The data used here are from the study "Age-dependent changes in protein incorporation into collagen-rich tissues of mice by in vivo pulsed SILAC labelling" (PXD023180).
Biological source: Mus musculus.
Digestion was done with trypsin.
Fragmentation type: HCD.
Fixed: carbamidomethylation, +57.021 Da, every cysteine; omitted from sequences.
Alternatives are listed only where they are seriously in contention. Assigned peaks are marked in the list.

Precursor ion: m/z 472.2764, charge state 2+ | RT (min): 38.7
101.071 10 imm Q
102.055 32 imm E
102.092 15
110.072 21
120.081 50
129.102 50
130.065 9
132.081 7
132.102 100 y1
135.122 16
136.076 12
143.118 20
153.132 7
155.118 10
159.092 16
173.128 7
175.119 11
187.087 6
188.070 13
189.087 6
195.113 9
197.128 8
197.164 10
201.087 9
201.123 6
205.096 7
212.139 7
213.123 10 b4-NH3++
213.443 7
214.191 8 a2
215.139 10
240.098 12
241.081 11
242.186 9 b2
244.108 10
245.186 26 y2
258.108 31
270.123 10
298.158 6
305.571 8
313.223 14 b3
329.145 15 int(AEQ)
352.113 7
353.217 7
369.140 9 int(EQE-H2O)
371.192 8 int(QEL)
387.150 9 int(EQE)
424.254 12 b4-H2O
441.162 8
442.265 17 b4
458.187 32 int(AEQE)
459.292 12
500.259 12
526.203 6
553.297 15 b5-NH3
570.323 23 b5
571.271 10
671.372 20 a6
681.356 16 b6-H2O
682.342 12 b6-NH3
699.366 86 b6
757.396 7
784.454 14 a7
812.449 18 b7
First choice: KIAEQELL (long shot, 35%) or KLAEQELL (long shot, 30%) or KLAEQELI (long shot, 30%)
Precursor neutral mass: 942.538 Da